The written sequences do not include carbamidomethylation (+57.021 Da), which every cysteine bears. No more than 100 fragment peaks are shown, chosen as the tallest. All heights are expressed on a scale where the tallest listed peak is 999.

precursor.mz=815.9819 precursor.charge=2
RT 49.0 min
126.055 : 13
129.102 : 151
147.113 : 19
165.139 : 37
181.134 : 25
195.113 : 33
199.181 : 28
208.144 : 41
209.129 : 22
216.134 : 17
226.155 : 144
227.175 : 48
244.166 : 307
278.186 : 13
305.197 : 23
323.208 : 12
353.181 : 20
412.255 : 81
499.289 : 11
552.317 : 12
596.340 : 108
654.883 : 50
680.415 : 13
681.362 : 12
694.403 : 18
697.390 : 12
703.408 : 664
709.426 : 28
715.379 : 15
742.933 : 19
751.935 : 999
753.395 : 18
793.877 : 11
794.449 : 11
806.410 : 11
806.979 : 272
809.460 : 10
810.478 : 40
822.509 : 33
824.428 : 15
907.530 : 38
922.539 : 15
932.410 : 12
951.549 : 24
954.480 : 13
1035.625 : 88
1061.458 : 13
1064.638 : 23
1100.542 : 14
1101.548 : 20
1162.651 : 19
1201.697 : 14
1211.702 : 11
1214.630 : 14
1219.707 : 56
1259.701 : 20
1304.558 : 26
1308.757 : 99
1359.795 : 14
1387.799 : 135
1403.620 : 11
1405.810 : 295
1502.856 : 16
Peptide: KPPPFLELLPSPAPK
Match confidence: near certain
Modified residues: none
Theoretical neutral mass: 1629.9494 Da
Mass error: -0.1 ppm
Explained intensity: 90%
Bond coverage: 13 of 14
Order not fixed by the main ion series: P12-A13
Fragment assignments: y1 = 147.113 | y2 = 244.166 | y4 = 412.255 | y5 = 499.289 | y6 = 596.340 | y7 = 709.426 | y8 = 822.509 | y9 = 951.549 | y10 = 1064.638 | y11 = 1211.702 | y12 = 1308.757 | y12^2 = 654.883 | y13 = 1405.810 | y13^2 = 703.408 | y14 = 1502.856 | y14^2 = 751.935 | b2 = 226.155 | b3 = 323.208 | b6 = 680.415 | b7 = 809.460 | b8 = 922.539 | b9 = 1035.625 | b11 = 1219.707 | b13 = 1387.799 | b13^2 = 694.403 | b14^2 = 742.933 | y1-H2O = 129.102 | b2-H2O = 208.144 | b2-NH3 = 209.129 | b3-H2O = 305.197 | b11-H2O = 1201.697 | a13 = 1359.795 | parent-H2O^2 = 806.979 | internal-PP = 195.113 | internal-LL-CO = 199.181 | internal-LL = 227.175 | internal-PSPA = 353.181 | internal-PPPFL = 552.317 | internal-PPPFLE = 681.362 | internal-PPFLEL = 697.390

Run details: Experimental condition: run type: standard. Peptides were fragmented with HCD. The peptides are synthetic standards.